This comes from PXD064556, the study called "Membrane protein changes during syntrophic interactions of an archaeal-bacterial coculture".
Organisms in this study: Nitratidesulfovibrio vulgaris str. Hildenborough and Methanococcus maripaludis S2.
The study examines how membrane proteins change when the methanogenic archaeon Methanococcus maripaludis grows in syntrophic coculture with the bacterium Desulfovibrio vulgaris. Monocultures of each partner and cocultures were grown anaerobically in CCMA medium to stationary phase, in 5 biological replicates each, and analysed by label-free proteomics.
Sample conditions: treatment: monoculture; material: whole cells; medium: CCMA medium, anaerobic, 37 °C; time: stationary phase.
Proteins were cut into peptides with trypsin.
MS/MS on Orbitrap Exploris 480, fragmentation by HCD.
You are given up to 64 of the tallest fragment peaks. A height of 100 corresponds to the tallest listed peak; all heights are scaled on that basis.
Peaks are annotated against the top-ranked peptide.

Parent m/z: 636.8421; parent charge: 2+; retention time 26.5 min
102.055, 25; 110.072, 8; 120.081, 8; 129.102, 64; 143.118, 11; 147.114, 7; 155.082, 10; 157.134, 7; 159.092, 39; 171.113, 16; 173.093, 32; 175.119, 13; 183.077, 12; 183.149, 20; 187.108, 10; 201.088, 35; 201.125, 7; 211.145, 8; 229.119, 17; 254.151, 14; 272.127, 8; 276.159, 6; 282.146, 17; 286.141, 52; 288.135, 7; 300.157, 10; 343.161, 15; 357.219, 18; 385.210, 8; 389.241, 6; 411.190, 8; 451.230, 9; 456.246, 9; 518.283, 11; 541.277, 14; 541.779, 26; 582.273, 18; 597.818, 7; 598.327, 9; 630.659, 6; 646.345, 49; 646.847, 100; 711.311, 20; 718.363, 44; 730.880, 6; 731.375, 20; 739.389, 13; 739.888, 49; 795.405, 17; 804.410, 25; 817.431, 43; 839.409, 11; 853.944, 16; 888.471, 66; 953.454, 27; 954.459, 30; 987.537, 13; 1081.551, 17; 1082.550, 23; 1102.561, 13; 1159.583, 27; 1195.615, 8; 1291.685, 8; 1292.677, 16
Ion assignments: 147.114 [y_1+ +K] | 276.159 [y_2+ +E] | 389.241 [y_3+ +L] | 518.283 [y_4+ +E] | 718.363 [y_6+ +AE] | 817.431 [y_7+ +V] | 888.471 [y_8+ +A] | 987.537 [y_9+ +V] | 1102.561 [y_10+ +D] | 1159.583 [y_11+ +G] | 171.113 [b_2+ +IG] | 286.141 [b_3+ +D] | 385.210 [b_4+ +V] | 456.246 [b_5+ +A] | 129.102 [y_1-H2O+] | 143.118 [a_2+] | 272.127 [GDV internal] | 343.161 [GDVA internal] | 102.055 [immonium E]
Proposed peptides: {"IGDVAVAEELEK": "almost certain"}
Modifications: none | Elemental formula: C55H93N13O21 | Monoisotopic mass: 1271.6609 Da | Explained intensity: 35% | Cleavages seen: 10 of 11 | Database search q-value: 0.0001 | From protein: Phosphoglucosamine mutase (glmM, Q6LYB4) | Location: 295-306 | Observed mass: 1271.670 Da | Order not fixed by the main ion series: A7-E8
Looks chimeric with: EAVEWPIKNKEMFER (3+), giving 175.119 [y_1+] | 201.088 [b_2+] | 300.157 [b_3+] | 451.230 [y_3+] | 582.273 [y_4+] | 711.311 [y_5+] | 839.409 [y_6+] | 953.454 [y_7+] | 1081.551 [y_8+] | 1291.685 [y_10+]